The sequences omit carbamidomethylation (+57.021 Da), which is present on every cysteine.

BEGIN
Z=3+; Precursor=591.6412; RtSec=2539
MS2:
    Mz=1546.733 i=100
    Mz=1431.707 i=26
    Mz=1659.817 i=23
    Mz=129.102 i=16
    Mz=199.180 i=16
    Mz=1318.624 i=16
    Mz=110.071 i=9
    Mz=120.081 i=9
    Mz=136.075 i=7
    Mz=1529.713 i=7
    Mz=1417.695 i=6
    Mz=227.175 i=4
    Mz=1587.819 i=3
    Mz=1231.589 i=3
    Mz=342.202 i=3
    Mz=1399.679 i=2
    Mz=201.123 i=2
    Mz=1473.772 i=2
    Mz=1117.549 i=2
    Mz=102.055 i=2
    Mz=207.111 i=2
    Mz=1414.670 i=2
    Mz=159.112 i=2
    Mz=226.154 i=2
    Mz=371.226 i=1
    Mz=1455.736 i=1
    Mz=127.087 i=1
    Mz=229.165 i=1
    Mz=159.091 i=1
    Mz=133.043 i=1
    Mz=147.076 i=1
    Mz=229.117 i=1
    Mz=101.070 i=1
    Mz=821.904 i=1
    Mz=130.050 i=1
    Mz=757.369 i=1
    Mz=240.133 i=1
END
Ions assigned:
y9: 1117.55
y10: 1231.59
y11: 1318.62
y12: 1431.71
y13: 1546.73
y14: 1659.82
b2: 227.18
b3: 342.20
y1-H2O: 130.05
y12-NH3: 1414.67
y13-NH3: 1529.71
y14-NH3 2+: 821.90
a2: 199.18
internal LS: 201.12
internal ID: 229.12
Q immonium: 101.07
E immonium: 102.06
C(cam) immonium: 133.04
Top candidate: IIDLSNANRCLQARE (prob. 0.90)
Monoisotopic mass: 1771.8999 Da
Error: +1.0 ppm
Intensity explained: 75%
Bond coverage: 6 of 14
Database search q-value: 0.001
Residues the ladder does not order: A7-E15

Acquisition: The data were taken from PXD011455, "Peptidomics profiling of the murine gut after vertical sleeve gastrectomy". Species: Mus musculus. Sample conditions: extract: 80% acetonitrile supernatant, HLB solid phase extraction, reduced and alkylated peptides. The peptides were analyzed without enzymatic digestion. Instrument used: Q Exactive.